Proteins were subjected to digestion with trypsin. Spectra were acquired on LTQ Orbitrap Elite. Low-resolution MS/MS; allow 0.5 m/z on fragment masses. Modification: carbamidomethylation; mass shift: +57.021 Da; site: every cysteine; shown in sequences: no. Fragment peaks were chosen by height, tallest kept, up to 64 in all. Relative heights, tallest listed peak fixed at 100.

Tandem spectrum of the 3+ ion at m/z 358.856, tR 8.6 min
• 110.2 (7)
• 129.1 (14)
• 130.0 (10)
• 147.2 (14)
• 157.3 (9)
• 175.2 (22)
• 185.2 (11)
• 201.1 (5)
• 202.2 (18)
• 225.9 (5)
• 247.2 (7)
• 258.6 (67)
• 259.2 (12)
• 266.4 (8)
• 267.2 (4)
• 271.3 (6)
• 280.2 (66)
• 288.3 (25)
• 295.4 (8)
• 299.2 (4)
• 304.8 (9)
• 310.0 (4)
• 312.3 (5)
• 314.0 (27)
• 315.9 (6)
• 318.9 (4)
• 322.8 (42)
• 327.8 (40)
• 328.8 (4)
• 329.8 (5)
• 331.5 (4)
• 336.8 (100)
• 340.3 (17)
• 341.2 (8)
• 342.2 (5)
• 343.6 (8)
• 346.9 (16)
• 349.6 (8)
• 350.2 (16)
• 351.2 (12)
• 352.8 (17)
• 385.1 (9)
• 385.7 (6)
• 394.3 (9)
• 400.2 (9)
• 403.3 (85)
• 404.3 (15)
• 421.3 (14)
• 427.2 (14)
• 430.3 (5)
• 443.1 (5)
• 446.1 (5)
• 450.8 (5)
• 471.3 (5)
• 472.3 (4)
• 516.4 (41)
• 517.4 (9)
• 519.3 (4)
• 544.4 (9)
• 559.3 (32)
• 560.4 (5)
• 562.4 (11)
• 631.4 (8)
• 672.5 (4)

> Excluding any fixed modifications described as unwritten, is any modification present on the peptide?
No.

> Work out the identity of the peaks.
175.2 [y1], 202.2 [y3 2+], 258.6 [y4 2+], 280.2 [b5 2+], 288.3 [y2], 327.8 [b6-H2O 2+], 336.8 [b6 2+], 394.3 [b7 2+], 403.3 [y3], 404.3 [y3 M+1], 430.3 [b4], 450.8 [b8 2+], 516.4 [y4], 517.4 [y4 M+1], 559.3 [b5], 560.4 [b5 M+1], 672.5 [b6]

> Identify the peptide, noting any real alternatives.
* TRDGELDLR (confident, 99%)

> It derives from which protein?
Trans-sialidase (Tb09.211.4510, Q38D60), residues 143 to 151.

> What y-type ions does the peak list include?
y1, y2, y3 and y4.

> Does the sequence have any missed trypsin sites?
Missed cleavages: 1; C-terminal to R2.

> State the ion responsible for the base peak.
The ion b6 2+ gives the peak at m/z 336.8; it corresponds to the first 6 residues (TRDGEL), charge 2+.